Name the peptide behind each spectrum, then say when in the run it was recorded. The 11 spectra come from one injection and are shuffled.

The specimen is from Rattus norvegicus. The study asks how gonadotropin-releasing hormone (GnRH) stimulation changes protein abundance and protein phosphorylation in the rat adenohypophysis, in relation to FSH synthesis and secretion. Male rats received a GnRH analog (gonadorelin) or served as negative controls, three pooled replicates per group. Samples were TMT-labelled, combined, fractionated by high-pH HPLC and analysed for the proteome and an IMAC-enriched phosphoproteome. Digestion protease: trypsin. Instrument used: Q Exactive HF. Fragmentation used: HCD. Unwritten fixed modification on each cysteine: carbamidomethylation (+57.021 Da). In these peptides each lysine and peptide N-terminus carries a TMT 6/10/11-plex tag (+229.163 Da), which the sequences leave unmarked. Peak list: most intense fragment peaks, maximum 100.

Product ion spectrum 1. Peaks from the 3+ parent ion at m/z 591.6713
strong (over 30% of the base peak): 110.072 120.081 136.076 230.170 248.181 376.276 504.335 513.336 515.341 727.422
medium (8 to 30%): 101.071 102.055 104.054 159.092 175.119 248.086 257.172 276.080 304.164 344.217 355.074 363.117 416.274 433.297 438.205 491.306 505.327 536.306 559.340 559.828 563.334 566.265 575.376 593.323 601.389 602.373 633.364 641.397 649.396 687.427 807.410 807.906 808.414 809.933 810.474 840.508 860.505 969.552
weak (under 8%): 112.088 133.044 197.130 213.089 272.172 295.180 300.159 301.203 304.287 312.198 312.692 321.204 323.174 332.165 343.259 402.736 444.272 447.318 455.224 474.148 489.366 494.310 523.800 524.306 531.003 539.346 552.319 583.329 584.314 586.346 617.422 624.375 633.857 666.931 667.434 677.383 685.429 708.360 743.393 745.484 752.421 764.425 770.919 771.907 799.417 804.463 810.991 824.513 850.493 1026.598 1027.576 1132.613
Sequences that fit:
  SVVPDLEYQHK - 99%
Annotation: y1 = 376.276, whole tag = 230.170, immonium H = 110.072, immonium Y = 136.076, y2 = 513.336, b5 = 727.422, b3 = 515.341, b7 = 969.552, y2^2 = 257.172, y3 = 641.397, immonium E = 102.055, immonium Q = 101.071, b6 = 840.508, b2 = 416.274, y4^2 = 402.736, y3-17 = 624.375, y3-17^2 = 312.692, y4 = 804.463, y3^2 = 321.204, y6^2 M+1 = 524.306, y6^2 = 523.800, b8 = 1132.613
Elution time: 33.9 minutes

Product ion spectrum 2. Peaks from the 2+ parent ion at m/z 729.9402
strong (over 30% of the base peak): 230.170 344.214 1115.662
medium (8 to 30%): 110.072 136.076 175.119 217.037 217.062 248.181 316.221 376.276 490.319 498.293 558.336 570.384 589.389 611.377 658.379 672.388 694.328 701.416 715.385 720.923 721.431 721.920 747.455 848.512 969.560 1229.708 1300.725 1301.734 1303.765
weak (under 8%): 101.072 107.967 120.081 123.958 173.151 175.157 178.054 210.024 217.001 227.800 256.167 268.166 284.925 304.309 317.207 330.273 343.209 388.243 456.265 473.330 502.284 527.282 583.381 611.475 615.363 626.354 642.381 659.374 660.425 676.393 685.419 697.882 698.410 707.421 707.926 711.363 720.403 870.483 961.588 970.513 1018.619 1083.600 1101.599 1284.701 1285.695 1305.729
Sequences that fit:
  NPGITSAVNK - 99%
Annotation: b1 = 344.214, whole tag = 230.170, y9 = 1115.662, y1 = 376.276, p-17^2 = 721.431, y6 = 848.512, b4 = 611.377, a1 = 316.221, y2 = 490.319, y3 = 589.389, y9^2 = 558.336, y5 = 747.455, b3 = 498.293, b8 = 969.560, a4 = 583.381, y8 = 1018.619, b7 = 870.483, y7 = 961.588, b9 = 1083.600, y4 = 660.425, int. PGI = 268.166, int. PGITSA = 527.282
Elution time: 27.5 minutes

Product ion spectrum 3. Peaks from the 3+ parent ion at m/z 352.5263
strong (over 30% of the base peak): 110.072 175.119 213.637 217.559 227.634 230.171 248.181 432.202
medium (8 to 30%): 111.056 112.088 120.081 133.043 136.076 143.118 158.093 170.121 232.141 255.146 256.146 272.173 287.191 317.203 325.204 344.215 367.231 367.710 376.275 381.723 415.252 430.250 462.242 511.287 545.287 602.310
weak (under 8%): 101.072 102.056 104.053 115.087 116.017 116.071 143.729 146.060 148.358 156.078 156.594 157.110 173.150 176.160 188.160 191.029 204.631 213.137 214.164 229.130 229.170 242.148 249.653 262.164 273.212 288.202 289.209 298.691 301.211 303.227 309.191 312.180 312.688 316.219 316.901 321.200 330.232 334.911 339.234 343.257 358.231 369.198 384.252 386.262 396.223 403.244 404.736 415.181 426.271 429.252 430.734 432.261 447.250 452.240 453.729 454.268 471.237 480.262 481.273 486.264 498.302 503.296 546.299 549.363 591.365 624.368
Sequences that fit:
  SHGLCPR - 99%
Annotation: whole tag = 230.171, immonium H = 110.072, y1 = 175.119, b2^2 = 227.634, y3 = 432.202, y2 = 272.173, y5 = 602.310, immonium C(cam) = 133.043, y4 = 545.287, y1-17 = 158.093, b3 = 511.287, b1 = 317.203, b3^2 = 256.146, y2-17 = 255.146, immonium R-17 = 112.088, y3-17 = 415.181, b4 = 624.368, a2 = 426.271, a1 = 289.209, b4^2 = 312.688, y1-18 = 157.110
Elution time: 8.8 minutes

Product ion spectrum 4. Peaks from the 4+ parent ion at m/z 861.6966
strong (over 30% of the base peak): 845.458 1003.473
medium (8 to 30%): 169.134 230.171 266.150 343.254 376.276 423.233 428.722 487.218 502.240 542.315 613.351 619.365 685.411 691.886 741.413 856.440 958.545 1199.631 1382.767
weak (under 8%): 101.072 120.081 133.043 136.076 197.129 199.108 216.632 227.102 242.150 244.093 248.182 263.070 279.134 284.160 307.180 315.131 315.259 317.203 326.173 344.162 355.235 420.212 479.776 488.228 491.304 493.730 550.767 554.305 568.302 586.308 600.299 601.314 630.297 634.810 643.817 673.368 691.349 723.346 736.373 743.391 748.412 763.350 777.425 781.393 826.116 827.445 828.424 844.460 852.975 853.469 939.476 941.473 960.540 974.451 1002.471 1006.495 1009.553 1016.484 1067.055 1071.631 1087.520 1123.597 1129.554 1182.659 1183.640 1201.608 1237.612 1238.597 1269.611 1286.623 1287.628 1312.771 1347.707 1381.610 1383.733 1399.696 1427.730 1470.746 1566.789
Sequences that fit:
  SPQAQDM(ox)PVSIAGGQTGCTIQLLPEQDK - 99%
Annotation: y5 = 845.458, b7 = 1003.473, y1 = 376.276, y5^2 = 423.233, int. PV-28 = 169.134, y6 = 958.545, b6 = 856.440, whole tag = 230.171, int. PVS-18 = 266.150, y3 = 619.365, b5 = 741.413, b4 = 613.351, b3 = 542.315, y2 = 491.304, y7 = 1071.631, b7-64 = 939.476, int. PVS = 284.160, b1 = 317.203, y4 = 748.412, int. PV = 197.129, int. DM(ox) = 263.070, int. PE = 227.102, int. IQ = 242.150, y8-17 = 1182.659, y6^2 = 479.776, int. PE-28 = 199.108, immonium Q = 101.072, b10 M+1 = 1287.628, b12 = 1470.746, y5-18 = 827.445, b10 = 1286.623, int. IQL = 355.235, immonium C(cam) = 133.043, b10-17 = 1269.611, int. AQD = 315.131, y5-17 = 828.424, int. QD = 244.093, b14-18 = 1566.789, y9 = 1312.771
Elution time: 45.8 minutes

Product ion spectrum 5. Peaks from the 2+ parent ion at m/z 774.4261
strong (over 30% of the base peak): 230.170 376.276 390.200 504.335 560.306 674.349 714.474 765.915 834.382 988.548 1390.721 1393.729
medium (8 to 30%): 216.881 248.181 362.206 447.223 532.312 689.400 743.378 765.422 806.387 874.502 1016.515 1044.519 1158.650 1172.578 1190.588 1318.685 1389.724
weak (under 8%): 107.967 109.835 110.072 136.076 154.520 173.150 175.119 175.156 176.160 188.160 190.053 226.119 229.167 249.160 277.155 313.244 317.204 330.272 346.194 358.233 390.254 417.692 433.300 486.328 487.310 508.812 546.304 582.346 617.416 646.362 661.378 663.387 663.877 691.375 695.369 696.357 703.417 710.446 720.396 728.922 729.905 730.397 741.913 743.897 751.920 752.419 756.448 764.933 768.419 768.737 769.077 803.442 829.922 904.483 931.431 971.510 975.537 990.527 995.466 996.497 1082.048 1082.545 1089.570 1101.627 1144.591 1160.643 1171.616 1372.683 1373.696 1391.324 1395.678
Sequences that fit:
  CGINCPIQK - 99%
Annotation: whole tag = 230.170, y4 = 714.474, y1 = 376.276, p-17^2 = 765.915, b5 = 834.382, y2 = 504.335, b1 = 390.200, b3 = 560.306, y6 = 988.548, b4 = 674.349, y8 = 1158.650, y5 = 874.502, b7 = 1044.519, a5 = 806.387, b2 = 447.223, a3 = 532.312, b8 = 1172.578, a1 = 362.206, p-18^2 = 765.422, y6-17 = 971.510, y7 = 1101.627, y3 = 617.416, y2-17 = 487.310, b6 = 931.431
Elution time: 28.3 minutes

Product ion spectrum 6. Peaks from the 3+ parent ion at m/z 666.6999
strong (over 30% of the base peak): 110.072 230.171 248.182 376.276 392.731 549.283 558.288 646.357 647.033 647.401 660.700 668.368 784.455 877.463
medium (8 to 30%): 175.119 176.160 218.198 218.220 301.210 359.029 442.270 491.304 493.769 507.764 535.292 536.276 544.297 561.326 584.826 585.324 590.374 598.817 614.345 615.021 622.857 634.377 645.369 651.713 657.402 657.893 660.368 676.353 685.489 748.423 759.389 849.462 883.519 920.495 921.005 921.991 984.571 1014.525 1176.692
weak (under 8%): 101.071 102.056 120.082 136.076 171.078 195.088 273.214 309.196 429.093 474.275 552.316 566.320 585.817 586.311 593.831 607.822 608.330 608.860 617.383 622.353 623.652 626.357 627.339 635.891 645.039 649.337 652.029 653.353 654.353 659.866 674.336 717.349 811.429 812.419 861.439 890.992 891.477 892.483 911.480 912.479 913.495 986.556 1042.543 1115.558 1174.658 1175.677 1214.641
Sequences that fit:
  ASFVNEHTVHGVDK - 99%
Annotation: y4 = 647.401, immonium H = 110.072, y5 = 784.455, whole tag = 230.171, y1 = 376.276, b8-18^2 = 549.283, p-18^3 = 660.700, b8^2 = 558.288, b6 = 877.463, y5^2 = 392.731, b7^2 = 507.764, y2 = 491.304, b4 = 634.377, y6 = 883.519, b9-18^2 = 598.817, b10^2 = 676.353, y3 = 590.374, b5 = 748.423, y7 = 984.571, b7 = 1014.525, b1 = 301.210, y8^2 = 561.326, y6^2 = 442.270, b9 = 1214.641, b9^2 = 607.822, immonium F = 120.082, b8 = 1115.558, y8-18^2 = 552.316, a1 = 273.214, int. HG = 195.088, immonium E = 102.056, y2-17 = 474.275
Elution time: 25.6 minutes

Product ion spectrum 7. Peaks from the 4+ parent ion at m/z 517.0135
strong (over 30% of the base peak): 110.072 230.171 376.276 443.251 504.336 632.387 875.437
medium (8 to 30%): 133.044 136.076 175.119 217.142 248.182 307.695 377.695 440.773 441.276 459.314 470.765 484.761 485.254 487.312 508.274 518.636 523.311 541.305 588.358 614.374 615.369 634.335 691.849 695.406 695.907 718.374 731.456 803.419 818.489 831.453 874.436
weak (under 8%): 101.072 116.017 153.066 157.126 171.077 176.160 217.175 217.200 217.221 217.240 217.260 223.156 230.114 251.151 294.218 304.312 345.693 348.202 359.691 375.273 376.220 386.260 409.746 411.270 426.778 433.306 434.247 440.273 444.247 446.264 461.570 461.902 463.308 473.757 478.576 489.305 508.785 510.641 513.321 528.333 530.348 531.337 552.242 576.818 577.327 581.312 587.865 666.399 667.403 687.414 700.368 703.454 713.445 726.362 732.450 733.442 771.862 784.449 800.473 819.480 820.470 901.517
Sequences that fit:
  YSTHLHLADDCM(ox)K - 99%
Annotation: y1 = 376.276, whole tag = 230.171, immonium H = 110.072, b6^2 = 484.761, b10^2 = 691.849, y2-64 = 459.314, b5 = 831.453, b4 = 718.374, immonium C(cam) = 133.044, y2 = 523.311, b9^2 = 634.335, b7^2 = 541.305, immonium Y = 136.076, b8^2 = 576.818, b3 = 581.312, b4-18 = 700.368, b4^2 = 359.691, b10^3 M+1 = 461.902, b10^3 = 461.570, b11^2 = 771.862
Elution time: 24.9 minutes

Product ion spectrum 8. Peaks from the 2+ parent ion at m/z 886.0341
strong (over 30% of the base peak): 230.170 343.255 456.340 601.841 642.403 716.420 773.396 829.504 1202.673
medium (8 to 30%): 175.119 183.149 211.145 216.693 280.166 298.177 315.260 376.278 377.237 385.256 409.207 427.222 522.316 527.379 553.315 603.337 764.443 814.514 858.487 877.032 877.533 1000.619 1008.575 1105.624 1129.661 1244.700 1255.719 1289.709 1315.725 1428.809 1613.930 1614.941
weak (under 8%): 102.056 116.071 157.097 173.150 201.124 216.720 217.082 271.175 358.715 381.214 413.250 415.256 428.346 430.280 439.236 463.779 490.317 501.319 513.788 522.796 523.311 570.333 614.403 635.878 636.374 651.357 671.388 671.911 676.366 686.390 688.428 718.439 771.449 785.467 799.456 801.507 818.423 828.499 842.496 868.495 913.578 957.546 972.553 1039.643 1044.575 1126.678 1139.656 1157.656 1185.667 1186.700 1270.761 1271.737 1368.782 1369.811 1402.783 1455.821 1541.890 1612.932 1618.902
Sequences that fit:
  LIADESVSLLAAALR - 99%
Annotation: b1 = 343.255, whole tag = 230.170, b2 = 456.340, b4 = 642.403, y1 = 175.119, y11 = 1129.661, y13 = 1315.725, y14 = 1428.809, a1 = 315.260, b6 = 858.487, p-17^2 = 877.533, b3 = 527.379, y10 = 1000.619, y12 = 1244.700, p-18^2 = 877.032, y8 = 814.514, b5 = 771.449, b7 = 957.546, a2 = 428.346, b8 = 1044.575, y6 = 614.403, b9 = 1157.656, y9 = 913.578, b10 = 1270.761, y4 = 430.280, immonium E = 102.056, y2-17 = 271.175, b9-18 = 1139.656, y5 = 501.319, y4-17 = 413.250
Likely co-fragmented peptide: FPELLPLSELSPPMLIEHPLR (3+, m/z 886.51): y3 = 385.256, y4 = 522.316, b3 = 603.337, y5 = 651.357, b4 = 716.420, y6 = 764.443, b5 = 829.504, y8 = 1008.575, b7 = 1039.643, y9 = 1105.624, b8 = 1126.678, y10 = 1202.673, b9 = 1255.719, y11 = 1289.709, y12 = 1402.783
Elution time: 56.6 minutes

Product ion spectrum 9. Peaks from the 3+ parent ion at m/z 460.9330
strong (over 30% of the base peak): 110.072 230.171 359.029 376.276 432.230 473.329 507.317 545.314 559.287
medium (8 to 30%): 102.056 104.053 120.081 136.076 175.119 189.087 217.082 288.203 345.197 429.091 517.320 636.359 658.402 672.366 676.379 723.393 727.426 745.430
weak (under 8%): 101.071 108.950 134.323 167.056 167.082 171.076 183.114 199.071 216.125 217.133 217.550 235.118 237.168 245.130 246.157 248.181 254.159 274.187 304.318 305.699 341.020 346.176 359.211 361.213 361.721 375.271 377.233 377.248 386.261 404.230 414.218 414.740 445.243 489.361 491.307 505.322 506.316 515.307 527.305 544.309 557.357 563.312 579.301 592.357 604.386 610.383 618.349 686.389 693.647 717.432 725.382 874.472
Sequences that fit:
  DSILSEMK - 99%
Annotation: y1 = 376.276, b3 = 545.314, y2 = 507.317, whole tag = 230.171, b2 = 432.230, y4 = 723.393, b4 = 658.402, a3 = 517.320, immonium E = 102.056, b5-18 = 727.426, immonium M = 104.053, int. SE = 217.082, y3 = 636.359, int. SE-28 = 189.087, b5 = 745.430, b1 = 345.197, b6 = 874.472, b3-18 = 527.305, y3-18 = 618.349, int. SE-18 = 199.071, a2 = 404.230, b2-18 = 414.218, y2^2 = 254.159, a5 = 717.432
Elution time: 41.6 minutes

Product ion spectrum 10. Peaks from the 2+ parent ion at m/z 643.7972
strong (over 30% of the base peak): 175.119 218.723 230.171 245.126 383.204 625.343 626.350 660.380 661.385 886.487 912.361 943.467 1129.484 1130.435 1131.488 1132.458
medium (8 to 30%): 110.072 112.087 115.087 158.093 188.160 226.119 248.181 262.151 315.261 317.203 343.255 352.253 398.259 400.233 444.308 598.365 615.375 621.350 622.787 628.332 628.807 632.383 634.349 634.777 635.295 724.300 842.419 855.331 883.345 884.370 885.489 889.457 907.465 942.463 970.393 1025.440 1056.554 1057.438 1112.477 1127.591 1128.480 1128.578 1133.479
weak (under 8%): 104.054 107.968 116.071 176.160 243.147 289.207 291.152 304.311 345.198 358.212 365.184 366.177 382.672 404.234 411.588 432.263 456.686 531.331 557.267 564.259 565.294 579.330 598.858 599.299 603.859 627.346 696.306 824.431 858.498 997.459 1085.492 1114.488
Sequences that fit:
  SSCCMGLSR - 99%
Annotation: y1 = 175.119, whole tag = 230.171, b6 = 912.361, y2-17 = 245.126, b4 = 724.300, y1-17 = 158.093, immonium R-17 = 112.087, b7 = 1025.440, b8 = 1112.477, y8 = 970.393, b1 = 317.203, p-17^2 = 635.295, b5 = 855.331, y7 = 883.345, y2 = 262.151, a6 = 884.370, a1 = 289.207, y4 = 432.263, b3 = 564.259, immonium M = 104.054, a4 = 696.306, b2 = 404.234, y3-17 = 358.212
Likely co-fragmented peptide: LTSEPQPQR (2+, m/z 642.86): y3 = 400.233, b3 = 531.331, y5 = 625.343, b4 = 660.380, b6 = 885.489, y8 = 942.463
Elution time: 17.7 minutes

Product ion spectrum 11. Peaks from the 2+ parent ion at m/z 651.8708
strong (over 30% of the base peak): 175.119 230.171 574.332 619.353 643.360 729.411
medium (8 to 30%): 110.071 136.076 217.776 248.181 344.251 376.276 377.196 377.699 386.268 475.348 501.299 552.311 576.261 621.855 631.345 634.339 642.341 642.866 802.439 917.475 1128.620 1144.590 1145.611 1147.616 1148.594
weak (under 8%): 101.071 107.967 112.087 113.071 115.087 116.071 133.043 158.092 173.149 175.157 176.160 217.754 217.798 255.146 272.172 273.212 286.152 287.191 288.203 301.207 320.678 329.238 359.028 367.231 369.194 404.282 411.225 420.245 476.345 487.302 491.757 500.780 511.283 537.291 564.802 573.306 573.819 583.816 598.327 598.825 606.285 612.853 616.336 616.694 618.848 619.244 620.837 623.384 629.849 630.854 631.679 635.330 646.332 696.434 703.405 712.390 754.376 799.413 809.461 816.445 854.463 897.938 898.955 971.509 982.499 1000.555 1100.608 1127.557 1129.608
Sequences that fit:
  RDIDSLAQR - 99%
Annotation: p-17^2 = 643.360, y5 = 574.332, b4 = 729.411, whole tag = 230.171, y1 = 175.119, p-18^2 = 642.866, y8 = 917.475, b1 = 386.268, b8 = 1128.620, y7 = 802.439, b2 = 501.299, immonium R-17 = 112.087, b4-17 = 712.390, y1-17 = 158.092, b7 = 1000.555, b7^2 = 500.780, y2-17 = 286.152, immonium Q = 101.071, y4 = 487.302, b5 = 816.445, b5-17 = 799.413
Elution time: 19.0 minutes